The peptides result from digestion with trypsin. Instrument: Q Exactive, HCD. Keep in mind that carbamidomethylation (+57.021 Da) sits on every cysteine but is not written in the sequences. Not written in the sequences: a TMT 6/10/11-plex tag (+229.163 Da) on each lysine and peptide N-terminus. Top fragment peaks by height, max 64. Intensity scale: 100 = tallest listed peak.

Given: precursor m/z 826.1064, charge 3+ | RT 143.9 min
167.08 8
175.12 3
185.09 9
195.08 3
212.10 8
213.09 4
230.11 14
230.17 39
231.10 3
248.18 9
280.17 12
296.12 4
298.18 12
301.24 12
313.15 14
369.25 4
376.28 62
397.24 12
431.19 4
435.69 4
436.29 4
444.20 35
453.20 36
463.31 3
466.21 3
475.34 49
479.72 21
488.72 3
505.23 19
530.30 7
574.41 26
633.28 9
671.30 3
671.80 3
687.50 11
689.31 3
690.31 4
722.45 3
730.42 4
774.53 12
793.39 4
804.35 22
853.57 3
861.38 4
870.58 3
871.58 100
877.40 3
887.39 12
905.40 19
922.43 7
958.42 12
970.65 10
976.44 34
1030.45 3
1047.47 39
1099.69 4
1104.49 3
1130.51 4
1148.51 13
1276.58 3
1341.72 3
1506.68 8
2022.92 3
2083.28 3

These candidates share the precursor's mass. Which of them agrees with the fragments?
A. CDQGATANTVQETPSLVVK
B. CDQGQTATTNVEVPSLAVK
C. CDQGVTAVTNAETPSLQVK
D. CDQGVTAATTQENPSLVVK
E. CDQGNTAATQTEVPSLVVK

Option E: CDQGNTAATQTEVPSLVVK.

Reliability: almost certain
Ion assignments: 871.58 y6, 376.28 y1, 475.34 y2, 1047.47 b8, 230.17 whole tag, 976.44 b7, 574.41 y3, 804.35 b5, 505.23 b2, 905.40 b6, 230.11 TQ internal, 1148.51 b9, 298.18 PSL internal, 958.42 b7-H2O, 397.24 VPSL internal, 887.39 b6-H2O, 774.53 y5, 280.17 PSL-H2O internal, 687.50 y4, 970.65 y7, 185.09 PS internal, 633.28 b3, 167.08 PS-H2O internal, 212.10 TQ-H2O internal, 1506.68 b12, 436.29 y6(2+), 1130.51 b9-H2O, 213.09 TE-H2O internal, 690.31 b4, 1099.69 y8, 877.40 a6, 231.10 TE internal, 1276.58 b10, 1030.45 b8-NH3, 853.57 y6-H2O